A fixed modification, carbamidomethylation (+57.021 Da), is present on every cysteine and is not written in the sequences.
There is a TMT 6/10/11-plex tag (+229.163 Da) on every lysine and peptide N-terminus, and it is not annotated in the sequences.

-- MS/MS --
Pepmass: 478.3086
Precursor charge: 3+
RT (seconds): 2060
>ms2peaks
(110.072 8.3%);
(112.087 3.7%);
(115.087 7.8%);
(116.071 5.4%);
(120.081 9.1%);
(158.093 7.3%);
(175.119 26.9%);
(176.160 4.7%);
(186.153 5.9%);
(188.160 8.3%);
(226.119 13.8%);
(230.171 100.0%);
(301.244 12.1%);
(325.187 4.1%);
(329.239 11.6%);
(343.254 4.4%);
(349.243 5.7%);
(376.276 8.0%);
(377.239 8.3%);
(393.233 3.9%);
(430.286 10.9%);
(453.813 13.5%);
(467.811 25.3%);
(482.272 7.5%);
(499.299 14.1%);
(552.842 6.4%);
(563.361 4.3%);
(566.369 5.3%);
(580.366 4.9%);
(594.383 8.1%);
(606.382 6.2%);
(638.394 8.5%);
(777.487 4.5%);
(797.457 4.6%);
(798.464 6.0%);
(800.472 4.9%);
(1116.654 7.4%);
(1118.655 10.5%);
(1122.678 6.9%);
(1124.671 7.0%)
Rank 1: VTFKPQVR, probability 99%
Modified residues: only the fixed ones
Elemental formula: C61[13C]8H115N15[15N]2O15
Matched intensity: 59%
Backbone bonds with an ion: 5 of 7
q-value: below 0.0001
Neutral mass: 1431.904 Da
Peak annotations: R-17 immonium (112.087); F immonium (120.081); y1-17 (158.093); y1 (175.119); whole tag (230.171); a1 (301.244); int PQV (325.187); b1 (329.239); b2 (430.286); b4^2 (467.811); y4-17 (482.272); y4 (499.299); y7^2 (552.842); b6^2 (580.366); int TFK (606.382)

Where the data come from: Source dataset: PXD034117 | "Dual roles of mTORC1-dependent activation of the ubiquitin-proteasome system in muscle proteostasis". The sample material stems from Mus musculus. Sample conditions: material: skeletal muscle. Proteolysis was carried out with trypsin. Which instrument? Q Exactive HF.